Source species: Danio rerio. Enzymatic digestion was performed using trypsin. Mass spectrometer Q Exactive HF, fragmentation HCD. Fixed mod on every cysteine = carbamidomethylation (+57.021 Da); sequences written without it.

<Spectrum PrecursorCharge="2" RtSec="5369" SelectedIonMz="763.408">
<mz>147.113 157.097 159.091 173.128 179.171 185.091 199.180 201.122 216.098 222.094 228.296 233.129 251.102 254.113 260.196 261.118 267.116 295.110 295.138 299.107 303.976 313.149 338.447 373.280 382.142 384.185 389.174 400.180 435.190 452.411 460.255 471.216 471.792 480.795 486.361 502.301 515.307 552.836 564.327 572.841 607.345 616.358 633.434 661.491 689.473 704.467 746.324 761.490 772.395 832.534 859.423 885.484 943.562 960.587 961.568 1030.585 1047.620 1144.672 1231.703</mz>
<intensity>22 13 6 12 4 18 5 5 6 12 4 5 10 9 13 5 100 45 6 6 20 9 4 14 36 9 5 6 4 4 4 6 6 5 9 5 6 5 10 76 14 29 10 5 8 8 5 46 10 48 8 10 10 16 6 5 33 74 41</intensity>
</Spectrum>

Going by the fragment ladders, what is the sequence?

Neutral precursor mass: 1524.801 Da, from m/z 763.408 at charge 2+.

y ions, from the C-terminus, starting at water plus a proton (19.018):
y1 147.113: +128.095 = K
y2 260.196: +113.083 = L/I
y3 373.280: +113.084 = L/I
y4 486.361: +113.081 = L/I
y5 633.434: +147.073 = F
y6 704.467: +71.033 = A
y7 761.490: +57.023 = G
y8 832.534: +71.044 = A
y9 960.587: +128.053 = Q
y10 1047.620: +87.033 = S
y11 1144.672: +97.052 = P
y12 1231.703: +87.031 = S
Whole peptide (MH+) minus the last y ion: 294.11 = a gap that may be F + M(+15.99), or M + Y (this step gives no order)

b ladder from the N-terminus, baseline proton = 1.007:
b2 295.110: +294.103 = a gap that may be F + M(+15.99), or M + Y (this step gives no order)
b3 382.142: +87.032 = S

Result: [294.103]SPSQAGAFLLLK, incomplete where a mass is shown. Each L may be isoleucine.

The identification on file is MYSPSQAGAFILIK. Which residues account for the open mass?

The gap of 294.103 is MY, calculated 294.104.
Total: 1524.801 Da calculated, 1524.801 Da from the precursor.

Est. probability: 99%
Assignments: y1 +K at 147.113, y2 +I at 260.196, y3 +L at 373.280, y4 +I at 486.361, y5 +F at 633.434, y6 +A at 704.467, y7 +G at 761.490, y8 +A at 832.534, y9 +Q at 960.587, y9++ at 480.795, y10 +S at 1047.620, y11 +P at 1144.672, y11++ at 572.841, y12 +S at 1231.703, y12++ at 616.358, b2 +MY at 295.110, b3 +S at 382.142, y9-NH3 at 943.562, y10-NH3 at 1030.585, y10-H2O++ at 515.307, y11-NH3++ at 564.327, y12-H2O++ at 607.345, a2 at 267.116, SP-CO internal at 157.097, SP internal at 185.091, SQ internal at 216.098, YS internal at 251.102, PSQ-H2O internal at 295.138, PSQ internal at 313.149, PSQA internal at 384.185, SPSQ internal at 400.180, YSPS internal at 435.190